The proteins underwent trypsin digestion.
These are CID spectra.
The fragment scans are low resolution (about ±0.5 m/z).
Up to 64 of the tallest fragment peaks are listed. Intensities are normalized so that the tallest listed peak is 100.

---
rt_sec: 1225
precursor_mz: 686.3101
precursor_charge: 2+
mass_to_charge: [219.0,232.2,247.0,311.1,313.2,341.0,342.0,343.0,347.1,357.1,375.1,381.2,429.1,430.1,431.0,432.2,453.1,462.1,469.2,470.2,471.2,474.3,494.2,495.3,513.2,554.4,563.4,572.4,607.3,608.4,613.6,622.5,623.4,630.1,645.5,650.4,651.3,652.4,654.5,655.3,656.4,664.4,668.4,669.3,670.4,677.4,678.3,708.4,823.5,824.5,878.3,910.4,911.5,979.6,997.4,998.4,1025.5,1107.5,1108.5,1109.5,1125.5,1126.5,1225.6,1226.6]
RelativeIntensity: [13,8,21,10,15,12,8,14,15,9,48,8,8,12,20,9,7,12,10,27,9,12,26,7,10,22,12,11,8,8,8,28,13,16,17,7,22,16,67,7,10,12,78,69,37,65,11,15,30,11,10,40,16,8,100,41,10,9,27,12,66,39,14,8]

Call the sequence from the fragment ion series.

The uncharged mass of the precursor at m/z 686.3101 (2+) is 1370.606 Da.

Start at 19.018 (water plus a proton) and follow the y series from the C-terminus:
y(n) 494.2: +475.2 = a gap of unknown composition
y(n) 607.3: +113.1 = L/I
y(n) 708.4: +101.1 = T
y(n) 823.5: +115.1 = D
y(n) 910.4: +86.9 = S
y(n) 997.4: +87.0 = S
y(n) 1125.5: +128.1 = K/Q
Gap from the last y ion to MH+: 246.1 = a gap that could be D + M, or F + V, or M(+15.99) + V

b series | from N-terminus | start H+ (1.007):
b2 247.0: +246.0 = a gap that could be D + M, or F + V, or M(+15.99) + V
b3 375.1: +128.1 = K/Q
b4 462.1: +87.0 = S
b(n) 878.3: +416.2 = a gap of unknown composition
b(n) 1025.5: +147.2 = possibly F, or M(+15.99)
b(n) 1225.6: +200.1 = a gap that could be A + E, or C + P, or L/I + S, or T + V
From the final b ion to the full peptide (MH+, water subtracted): 128.0 = K/Q

Together the steps give [246.0 Da](K/Q)SSDTL[147.2 Da][200.1 Da](K/Q), with each open stretch written as its mass. I and L are not distinguished.

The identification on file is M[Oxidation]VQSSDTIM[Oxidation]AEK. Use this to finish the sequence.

246.0 = M[Oxidation]V (calculated 246.104)
147.2 = M[Oxidation] (calculated 147.035)
200.1 = AE (calculated 200.080)
Total: 1370.606 Da calculated, 1370.606 Da from the precursor.

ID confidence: almost certain
Interpreted peaks: a2 (219.0), b2 (247.0), y3 or a3 (347.1), b3-H2O (357.1), b3 (375.1), b4 (462.1), y4 (494.2), y4 M+1 (495.3), y10²⁺ (563.4), y5 (607.3), parent-H2O²⁺ (677.4), y6 (708.4), y7 (823.5), y7 M+1 (824.5), b8 (878.3), y8 (910.4), y8 M+1 (911.5), y9-H2O (979.6), y9 (997.4), y9 M+1 (998.4), b9 (1025.5), y10-NH3 (1108.5), y10-NH3 M+1 (1109.5), y10 (1125.5), y10 M+1 (1126.5), b11 (1225.6), b11 M+1 (1226.6)